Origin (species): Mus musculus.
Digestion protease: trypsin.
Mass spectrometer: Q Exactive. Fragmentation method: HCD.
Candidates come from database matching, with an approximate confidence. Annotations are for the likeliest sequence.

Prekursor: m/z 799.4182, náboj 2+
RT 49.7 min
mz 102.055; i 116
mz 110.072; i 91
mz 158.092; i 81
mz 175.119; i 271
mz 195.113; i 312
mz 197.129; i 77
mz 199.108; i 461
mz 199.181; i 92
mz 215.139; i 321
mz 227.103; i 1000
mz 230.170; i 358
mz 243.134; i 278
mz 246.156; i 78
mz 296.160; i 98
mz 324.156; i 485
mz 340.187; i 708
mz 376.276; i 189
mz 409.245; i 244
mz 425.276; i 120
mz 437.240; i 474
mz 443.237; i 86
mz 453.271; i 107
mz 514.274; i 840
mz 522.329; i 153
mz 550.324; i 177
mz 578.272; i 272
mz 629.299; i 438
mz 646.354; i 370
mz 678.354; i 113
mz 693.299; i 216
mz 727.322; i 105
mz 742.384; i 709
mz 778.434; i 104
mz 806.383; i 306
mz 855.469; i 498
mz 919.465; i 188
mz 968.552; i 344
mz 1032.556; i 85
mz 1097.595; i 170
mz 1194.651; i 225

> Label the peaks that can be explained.
| m/z | ion |
|---|---|
| 175.119 | y1 |
| 246.156 | y2 |
| 578.272 | y5 |
| 693.299 | y6 |
| 806.383 | y7 |
| 919.465 | y8 |
| 1032.556 | y9 |
| 678.354 | y12^2 |
| 243.134 | b2 |
| 340.187 | b3 |
| 437.240 | b4 |
| 158.092 | y1-17 |
| 443.237 | y4-64 |
| 514.274 | y5-64 |
| 629.299 | y6-64 |
| 742.384 | y7-64 |
| 855.469 | y8-64 |
| 968.552 | y9-64 |
| 1097.595 | y10-64 |
| 1194.651 | y11-64 |
| 646.354 | y12-64^2 |
| 215.139 | a2 |
| 409.245 | a4 |
| 324.156 | internal-EPP |
| 453.271 | internal-PELI |
| 550.324 | internal-PPELI |
| 102.055 | E immonium |

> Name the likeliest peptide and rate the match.
LEPPELILDANM[+15.9949]AR
P(correct): 99%

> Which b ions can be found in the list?
b2, b3 and b4.

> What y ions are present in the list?
y1, y2, y5, y6, y7, y8, y9 and y12.

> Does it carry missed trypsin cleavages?
Missed sites: 0.

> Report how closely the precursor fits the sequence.
The calculated value is m/z 799.4163, and the resulting error is +2.3 ppm.